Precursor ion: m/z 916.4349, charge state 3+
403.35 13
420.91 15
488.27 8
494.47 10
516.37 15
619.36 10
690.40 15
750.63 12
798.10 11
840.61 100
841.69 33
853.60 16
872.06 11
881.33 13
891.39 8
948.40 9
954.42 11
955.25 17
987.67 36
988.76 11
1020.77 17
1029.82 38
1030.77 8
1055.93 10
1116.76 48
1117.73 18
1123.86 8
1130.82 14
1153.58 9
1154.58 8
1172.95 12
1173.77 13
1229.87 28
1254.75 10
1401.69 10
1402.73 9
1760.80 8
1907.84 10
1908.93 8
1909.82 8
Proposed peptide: SSALEMAYDNATFTEEFPQVLIDR, 99%
Modified residues: none | Molecular formula: C121H183N29O42S | Mass error: +1.2 ppm | Intensity explained: 83% | Cleavages seen: 12 of 23 | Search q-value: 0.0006 | Taxon: Butyrivibrio fibrisolvens | Observed mass: 2746.283 Da | Stretches of unproven order: S1-E5, D9-A11, T14-E16, P18-V20, D23-R24
Assignments:
403.35 13 y3
420.91 15 y7++
488.27 8 b5
494.47 10 y8++
516.37 15 y4
619.36 10 b6
690.40 15 b7
750.63 12 none
798.10 11 y13++
840.61 100 y7
841.69 33 y7 M+1
853.60 16 b8
872.06 11 b16-H2O++
881.33 13 none
891.39 8 none
948.40 9 y16++
954.42 11 b17++
955.25 17 none
987.67 36 y8
988.76 11 y8 M+1
1020.77 17 y17-H2O++
1029.82 38 y17++
1030.77 8 none
1055.93 10 none
1116.76 48 y9 or b20++
1117.73 18 none
1123.86 8 none
1130.82 14 y19++
1153.58 9 b11
1154.58 8 b11 M+1
1172.95 12 b21++
1173.77 13 none
1229.87 28 b22++
1254.75 10 b12
1401.69 10 b13
1402.73 9 b13 M+1
1760.80 8 b16
1907.84 10 b17
1908.93 8 b17 M+1
1909.82 8 none

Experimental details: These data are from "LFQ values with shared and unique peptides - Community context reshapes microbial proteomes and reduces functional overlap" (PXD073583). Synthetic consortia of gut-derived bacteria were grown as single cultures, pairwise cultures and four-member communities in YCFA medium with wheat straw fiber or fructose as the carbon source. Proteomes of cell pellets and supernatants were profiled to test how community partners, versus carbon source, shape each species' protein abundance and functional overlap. The proteins were cleaved with trypsin. Ion dissociation was performed by CID. MS2 resolution: low (0.5 m/z tolerance).